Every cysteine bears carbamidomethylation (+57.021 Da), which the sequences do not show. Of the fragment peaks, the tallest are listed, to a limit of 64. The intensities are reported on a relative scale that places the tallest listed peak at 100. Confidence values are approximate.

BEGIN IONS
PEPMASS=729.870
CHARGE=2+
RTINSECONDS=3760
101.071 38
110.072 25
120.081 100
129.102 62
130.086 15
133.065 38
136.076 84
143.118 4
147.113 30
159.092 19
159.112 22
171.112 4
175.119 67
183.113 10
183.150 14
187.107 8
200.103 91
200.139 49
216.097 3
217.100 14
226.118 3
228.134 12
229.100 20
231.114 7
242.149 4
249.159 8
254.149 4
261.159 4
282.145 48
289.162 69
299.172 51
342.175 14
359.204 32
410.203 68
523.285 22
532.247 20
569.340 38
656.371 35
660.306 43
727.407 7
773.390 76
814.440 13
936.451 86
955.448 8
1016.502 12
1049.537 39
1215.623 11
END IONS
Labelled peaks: internal-AQ at 200.103, y7 at 936.451, imm. Y at 136.076, y6 at 773.390, y2 at 289.162, b4 at 410.203, y1 at 175.119, internal-VAQ at 299.172, b3 at 282.145, y5 at 660.306, y8 at 1049.537, imm. Q at 101.071, b5 at 523.285, y4 at 532.247, a2 at 183.113, internal-VA-28 at 143.118, internal-VA at 171.112, internal-QL at 242.149, a3 at 254.149
Possible sequences:
  (-17.03)-QVAQLYLQQDNR, 99%
Calculated mass: 1457.7263 Da; Explained intensity: 57%; Precursor neutral mass: 1457.725 Da; Order not fixed by the main ion series: Q1-A3, Q9-D10

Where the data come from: The specimen is from Arabidopsis thaliana. Conditions of this sample: strain: Col-0; material: roots; treatment: naphthyl acetic acid; dose: 5 µM; time: 3 days after treatment (17 days growth); medium: 0.3x Murashige and Skoog, 1% sucrose, liquid; extract: anti-GFP co-immunoprecipitation of crosslinked microsomes. Proteolytic enzyme: trypsin. The experiment used Q Exactive as its mass spectrometer.